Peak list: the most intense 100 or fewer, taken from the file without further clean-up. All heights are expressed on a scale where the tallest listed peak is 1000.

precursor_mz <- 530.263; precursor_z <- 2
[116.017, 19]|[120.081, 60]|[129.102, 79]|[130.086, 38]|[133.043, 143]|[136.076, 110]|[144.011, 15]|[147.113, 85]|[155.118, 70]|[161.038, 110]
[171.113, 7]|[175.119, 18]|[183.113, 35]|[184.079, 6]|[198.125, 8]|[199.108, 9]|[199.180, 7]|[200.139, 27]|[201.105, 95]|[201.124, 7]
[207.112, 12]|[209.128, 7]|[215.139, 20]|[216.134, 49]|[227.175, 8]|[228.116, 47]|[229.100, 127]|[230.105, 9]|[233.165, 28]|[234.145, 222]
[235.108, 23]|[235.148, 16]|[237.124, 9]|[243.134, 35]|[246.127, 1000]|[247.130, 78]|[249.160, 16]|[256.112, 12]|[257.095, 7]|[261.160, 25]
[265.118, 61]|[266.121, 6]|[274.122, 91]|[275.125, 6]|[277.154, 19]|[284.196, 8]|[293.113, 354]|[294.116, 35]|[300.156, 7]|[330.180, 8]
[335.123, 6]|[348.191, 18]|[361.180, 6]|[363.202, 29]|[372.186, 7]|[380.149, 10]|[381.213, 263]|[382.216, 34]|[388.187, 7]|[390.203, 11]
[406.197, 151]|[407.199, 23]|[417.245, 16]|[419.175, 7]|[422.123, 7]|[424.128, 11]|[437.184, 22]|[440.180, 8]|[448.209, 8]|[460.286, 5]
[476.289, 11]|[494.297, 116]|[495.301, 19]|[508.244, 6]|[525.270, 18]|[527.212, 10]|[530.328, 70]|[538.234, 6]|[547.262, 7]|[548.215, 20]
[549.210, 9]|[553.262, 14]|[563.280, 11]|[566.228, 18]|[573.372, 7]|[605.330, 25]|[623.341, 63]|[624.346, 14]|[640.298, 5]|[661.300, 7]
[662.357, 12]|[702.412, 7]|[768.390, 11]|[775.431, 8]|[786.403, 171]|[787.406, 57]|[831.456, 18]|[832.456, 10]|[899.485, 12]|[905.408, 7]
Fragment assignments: 246.127: a2, 293.113: internal YE, 381.213: y3, 234.145: y2, 786.403: y6, 406.197: internal IYE, 133.043: a1, 494.297: y4, 136.076: immonium Y, 274.122: b2, 147.113: y1, 129.102: y1-H2O, 247.130: a2 M+1, 623.341: y5, 265.118: internal YE-CO, 120.081: immonium F, 787.406: y6 M+1, 216.134: y2-H2O, 130.086: y1-NH3, 294.116: internal YE M+1, 243.134: internal EI, 382.216: y3 M+1, 363.202: y3-H2O, 233.165: internal IF-CO, 605.330: y5-H2O, 261.160: internal IF, 407.199: internal IYE M+1, 235.108: internal FS, 437.184: b3, 215.139: internal EI-CO, 548.215: b4-H2O, 277.154: internal IY, 495.301: y4 M+1, 566.228: b4, 348.191: internal IFS, 249.160: internal IY-CO, 235.148: y2 M+1, 553.262: internal YEIF, 624.346: y5 M+1, 899.485: y7, 256.112: b2-H2O, 207.112: internal FS-CO, 476.289: y4-H2O, 768.390: y6-H2O, 390.203: internal EIF, 330.180: internal IFS-H2O, 419.175: b3-H2O, 388.187: internal IYE-H2O, 661.300: b5-H2O, 266.121: internal YE-CO M+1, 275.125: b2 M+1, 538.234: a4
First choice: C(cam)IYEIFSK
Posterior probability: 0.99
PTMs: carbamidomethylation on C1
Calculated monoisotopic mass: 1058.5107 Da
Backbone bonds with an ion: 7 of 7
Precursor neutral mass: 1058.511 Da
Probably co-isolated: NIEEILTAR, charge 2, m/z 529.80; its peaks: 175.119: y1, 460.286: y4, 573.372: y5, 702.412: y6, 831.456: y7

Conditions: The sample: run type: standard. Acquired with HCD fragmentation. Origin: chemical peptide synthesis.